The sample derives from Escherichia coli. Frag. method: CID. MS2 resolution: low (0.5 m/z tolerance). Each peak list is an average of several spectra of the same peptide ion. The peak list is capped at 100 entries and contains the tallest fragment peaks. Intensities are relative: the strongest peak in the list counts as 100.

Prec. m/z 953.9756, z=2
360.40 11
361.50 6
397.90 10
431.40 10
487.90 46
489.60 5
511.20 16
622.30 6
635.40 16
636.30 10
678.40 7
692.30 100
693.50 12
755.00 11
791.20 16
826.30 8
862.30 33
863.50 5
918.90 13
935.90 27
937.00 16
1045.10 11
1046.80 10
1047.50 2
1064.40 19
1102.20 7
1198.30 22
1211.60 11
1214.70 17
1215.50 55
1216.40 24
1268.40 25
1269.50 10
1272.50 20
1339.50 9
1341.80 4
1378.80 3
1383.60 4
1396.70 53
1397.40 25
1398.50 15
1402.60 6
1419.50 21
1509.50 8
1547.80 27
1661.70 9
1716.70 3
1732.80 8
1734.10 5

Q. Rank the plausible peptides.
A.
1) NVIAIGAGM(ox)SDGIGFGANAR	confident

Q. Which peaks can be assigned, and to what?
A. 431.40 (y4); 487.90 (y5); 635.40 (y6); 692.30 (y7); 862.30 (y9); 489.60 (y10++); 1064.40 (y11); 1211.60 (y12); 1268.40 (y13); 1339.50 (y14); 1396.70 (y15); 1509.50 (y16); 791.20 (y17++); 397.90 (b4); 511.20 (b5); 1102.20 (b12); 1215.50 (b13); 1272.50 (b14); 1419.50 (b15); 1547.80 (b17); 1661.70 (b18); 1732.80 (b19); 1047.50 (y11-NH3); 622.30 (b7-NH3); 678.40 (b8-H2O); 826.30 (b9-NH3); 1402.60 (b15-NH3); 1216.40 (b13 iso1); 1269.50 (y13 iso1)

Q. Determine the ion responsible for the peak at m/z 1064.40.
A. The peak at m/z 1064.40 belongs to y11, i.e. the last 11 residues (SDGIGFGANAR), charge 1+.